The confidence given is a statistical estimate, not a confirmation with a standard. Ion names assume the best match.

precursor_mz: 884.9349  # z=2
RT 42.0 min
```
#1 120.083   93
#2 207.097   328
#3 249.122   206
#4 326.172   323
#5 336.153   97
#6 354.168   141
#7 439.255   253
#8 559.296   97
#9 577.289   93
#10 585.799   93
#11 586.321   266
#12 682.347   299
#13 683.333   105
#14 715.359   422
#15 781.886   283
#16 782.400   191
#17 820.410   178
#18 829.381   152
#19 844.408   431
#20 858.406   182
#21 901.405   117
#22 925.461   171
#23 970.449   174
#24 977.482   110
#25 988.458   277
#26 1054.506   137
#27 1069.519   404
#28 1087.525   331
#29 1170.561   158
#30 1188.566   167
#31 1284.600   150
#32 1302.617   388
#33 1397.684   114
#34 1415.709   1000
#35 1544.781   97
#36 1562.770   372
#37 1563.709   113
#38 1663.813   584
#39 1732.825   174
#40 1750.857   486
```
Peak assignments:
ion	m/z
y6	844.408
y8	1087.525
b3	326.172
b4	439.255
b6	682.347
b8	925.461
y8-H2O	1069.519
imm(F)	120.083
Match: IDPINERSFIC[+57.0215]NYK
ID confidence: favoured, 75%
Close rivals: other, outside chance, 25%
Precursor neutral mass: 1767.855 Da

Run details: The study looks for phosphoproteins that act downstream of SnRK2 protein kinases in abscisic acid (ABA) signalling in the moss Physcomitrella patens. Phosphoproteomes of a SnRK2 quadruple knockout mutant were measured by label-free LC-MS/MS, presumably alongside wild type. Recorded for this sample: organism: Physcomitrella patens. Peptides were produced with trypsin as the protease. Instrument for these spectra: TripleTOF 5600.